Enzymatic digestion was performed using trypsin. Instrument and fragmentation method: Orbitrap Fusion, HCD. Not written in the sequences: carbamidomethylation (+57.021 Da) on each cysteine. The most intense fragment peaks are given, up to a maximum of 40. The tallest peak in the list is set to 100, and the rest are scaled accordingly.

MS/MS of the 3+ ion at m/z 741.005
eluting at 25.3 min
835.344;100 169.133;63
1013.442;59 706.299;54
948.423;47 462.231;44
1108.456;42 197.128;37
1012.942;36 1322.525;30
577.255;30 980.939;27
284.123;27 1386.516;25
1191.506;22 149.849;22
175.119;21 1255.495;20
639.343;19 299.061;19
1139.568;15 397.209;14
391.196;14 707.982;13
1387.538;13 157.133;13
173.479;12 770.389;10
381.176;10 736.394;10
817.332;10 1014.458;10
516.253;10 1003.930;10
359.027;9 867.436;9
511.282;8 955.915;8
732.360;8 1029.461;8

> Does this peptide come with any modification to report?
Yes. Modification(s): a diglycine remnant of ubiquitin on K7 and oxidation on M9.

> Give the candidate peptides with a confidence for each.
VPPADLK[GG]MM[Oxidation]CLEEDASER
Reliability: 95%

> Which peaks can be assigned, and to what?
835.344 -> y7, 169.133 -> a2, 1013.442 -> y16++ M+1, 706.299 -> y6, 948.423 -> y8, 462.231 -> y4, 1108.456 -> y9, 197.128 -> b2, 1012.942 -> y16++, 577.255 -> y5, 980.939 -> y16-CH4SO++, 284.123 -> internal PAD, 175.119 -> y1, 1255.495 -> y10, 639.343 -> internal PADLK[GG], 397.209 -> internal PADL, 391.196 -> y3, 707.982 -> y17+++, 770.389 -> internal PADLK[GG]M, 381.176 -> internal PPAD, 736.394 -> internal PPADLK[GG], 817.332 -> y7-H2O, 1003.930 -> y16-H2O++